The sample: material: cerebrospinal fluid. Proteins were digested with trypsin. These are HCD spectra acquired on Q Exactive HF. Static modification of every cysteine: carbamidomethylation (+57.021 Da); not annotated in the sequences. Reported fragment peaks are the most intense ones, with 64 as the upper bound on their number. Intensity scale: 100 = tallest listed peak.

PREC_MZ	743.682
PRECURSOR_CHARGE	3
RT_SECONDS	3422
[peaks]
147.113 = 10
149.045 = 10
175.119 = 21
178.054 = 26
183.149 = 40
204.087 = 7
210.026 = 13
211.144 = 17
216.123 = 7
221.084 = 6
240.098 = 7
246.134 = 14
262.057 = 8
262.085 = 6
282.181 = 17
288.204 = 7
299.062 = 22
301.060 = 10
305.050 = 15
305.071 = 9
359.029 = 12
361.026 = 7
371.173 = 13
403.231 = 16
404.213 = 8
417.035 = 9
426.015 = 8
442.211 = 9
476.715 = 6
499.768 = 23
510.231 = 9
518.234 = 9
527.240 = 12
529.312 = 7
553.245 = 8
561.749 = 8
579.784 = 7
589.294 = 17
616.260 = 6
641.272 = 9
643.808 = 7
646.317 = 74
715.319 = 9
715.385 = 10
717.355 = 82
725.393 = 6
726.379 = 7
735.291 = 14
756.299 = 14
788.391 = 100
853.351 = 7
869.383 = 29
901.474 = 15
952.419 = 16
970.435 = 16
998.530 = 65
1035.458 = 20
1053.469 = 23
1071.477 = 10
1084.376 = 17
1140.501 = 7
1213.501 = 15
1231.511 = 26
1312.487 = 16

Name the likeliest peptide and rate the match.
VSGEHMDLTTCPLAAGGQQEK (firm, 99%)

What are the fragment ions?
147.113 → y1
183.149 → int. PL-CO
211.144 → int. PL
262.085 → int. TC
282.181 → int. PLA
371.173 → int. CPL
404.213 → y3
442.211 → int. CPLA
476.715 → b9-H2O²⁺
499.768 → y10²⁺
510.231 → b5
527.240 → b10-H2O²⁺
579.784 → y11²⁺
589.294 → y5
616.260 → b11²⁺
641.272 → b6
646.317 → y6
717.355 → y7
756.299 → b7
788.391 → y8
869.383 → b8
901.474 → y9
952.419 → b9-H2O
970.435 → b9
998.530 → y10
1053.469 → b10-H2O
1071.477 → b10
1213.501 → b11-H2O
1231.511 → b11

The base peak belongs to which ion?
The peak at m/z 788.391 belongs to y8, i.e. the last 8 residues (AAGGQQEK), charge 1+.

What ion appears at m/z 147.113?
The peak at m/z 147.113 comes from y1, that is, the last residue (K), charge 1+.

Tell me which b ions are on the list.
b5, b6, b7, b8, b9, b10 and b11.